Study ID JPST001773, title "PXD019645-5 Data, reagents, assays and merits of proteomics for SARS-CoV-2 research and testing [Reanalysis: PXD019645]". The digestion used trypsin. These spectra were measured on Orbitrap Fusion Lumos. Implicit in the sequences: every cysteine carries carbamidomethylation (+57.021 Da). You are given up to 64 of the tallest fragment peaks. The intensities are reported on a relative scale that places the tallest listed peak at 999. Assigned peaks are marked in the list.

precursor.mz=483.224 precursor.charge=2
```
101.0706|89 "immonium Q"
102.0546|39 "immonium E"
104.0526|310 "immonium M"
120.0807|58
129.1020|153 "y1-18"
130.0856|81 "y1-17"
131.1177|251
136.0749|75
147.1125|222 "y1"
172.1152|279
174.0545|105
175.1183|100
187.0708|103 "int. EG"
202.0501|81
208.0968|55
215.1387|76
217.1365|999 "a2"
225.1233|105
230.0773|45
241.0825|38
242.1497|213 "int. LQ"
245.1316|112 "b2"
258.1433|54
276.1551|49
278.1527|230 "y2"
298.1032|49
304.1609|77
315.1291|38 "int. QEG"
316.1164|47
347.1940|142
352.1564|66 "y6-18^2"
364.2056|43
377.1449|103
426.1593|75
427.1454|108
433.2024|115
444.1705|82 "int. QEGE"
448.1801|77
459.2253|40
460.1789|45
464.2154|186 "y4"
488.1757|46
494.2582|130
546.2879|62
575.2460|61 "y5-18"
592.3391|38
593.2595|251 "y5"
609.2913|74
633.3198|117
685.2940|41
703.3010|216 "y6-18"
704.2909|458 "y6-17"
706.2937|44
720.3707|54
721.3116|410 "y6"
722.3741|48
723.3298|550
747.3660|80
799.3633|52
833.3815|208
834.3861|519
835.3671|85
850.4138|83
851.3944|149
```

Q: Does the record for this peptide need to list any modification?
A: None.

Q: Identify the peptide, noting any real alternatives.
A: MLQEGEMK (near certain, 99%)

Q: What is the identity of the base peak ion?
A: Ion a2 is the peak at m/z 217.1365: the first 2 residues (ML), charge 1+, minus CO.

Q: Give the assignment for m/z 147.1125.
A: m/z 147.1125 is y1: the last residue (K), charge 1+.

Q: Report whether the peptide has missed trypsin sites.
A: Missed cleavages: none.